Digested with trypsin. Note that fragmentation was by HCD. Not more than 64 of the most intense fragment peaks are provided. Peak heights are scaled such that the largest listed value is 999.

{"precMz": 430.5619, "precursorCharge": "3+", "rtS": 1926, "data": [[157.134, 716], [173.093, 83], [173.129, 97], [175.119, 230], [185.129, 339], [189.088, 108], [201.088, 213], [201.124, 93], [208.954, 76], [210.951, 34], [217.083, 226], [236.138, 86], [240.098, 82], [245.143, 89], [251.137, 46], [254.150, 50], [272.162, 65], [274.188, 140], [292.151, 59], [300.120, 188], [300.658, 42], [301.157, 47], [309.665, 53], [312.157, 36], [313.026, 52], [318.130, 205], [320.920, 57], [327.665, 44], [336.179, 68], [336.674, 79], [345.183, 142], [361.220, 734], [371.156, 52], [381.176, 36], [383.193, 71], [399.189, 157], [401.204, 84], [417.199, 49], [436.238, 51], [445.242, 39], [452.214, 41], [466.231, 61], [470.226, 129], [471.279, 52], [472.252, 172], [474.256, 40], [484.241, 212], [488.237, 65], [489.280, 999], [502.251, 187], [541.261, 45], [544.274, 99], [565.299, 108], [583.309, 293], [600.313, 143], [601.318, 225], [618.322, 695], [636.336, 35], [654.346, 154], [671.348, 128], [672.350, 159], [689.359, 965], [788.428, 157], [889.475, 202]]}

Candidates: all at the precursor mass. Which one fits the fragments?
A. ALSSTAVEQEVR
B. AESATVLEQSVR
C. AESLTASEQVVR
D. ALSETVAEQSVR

Answer: D
Compare the matched b and y ions: 4 for A, 9 for B, 8 for C and 17 for D.

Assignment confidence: 0.99
Annotation:
- y4, 489.280
- y6, 689.359
- y3, 361.220
- a2, 157.134
- y5, 618.322
- b2, 185.129
- b6-18, 583.309
- y1, 175.119
- SE internal, 217.083
- b6, 601.318
- AE internal, 201.088
- b5-18, 484.241
- SET internal, 318.130
- y8, 889.475
- SET-18 internal, 300.120
- b5, 502.251
- y4-17, 472.252
- y7, 788.428
- b7-18, 654.346
- y5-18, 600.313
- y6(2+), 345.183
- y2, 274.188
- y6-18, 671.348
- SE-28 internal, 189.088
- y10-18(2+), 544.274
- LS-28 internal, 173.129
- LS internal, 201.124
- y4(2+), 245.143
- y4-18(2+), 236.138
- b4, 401.204
- AE-28 internal, 173.093
- y6-17(2+), 336.674
- b4-18, 383.193
- y6-18(2+), 336.179
- b3, 272.162
- y5(2+), 309.665
- y8-18(2+), 436.238
- b3-18, 254.150
- SETV internal, 417.199
- y5-18(2+), 300.658
- a5, 474.256
- y8(2+), 445.242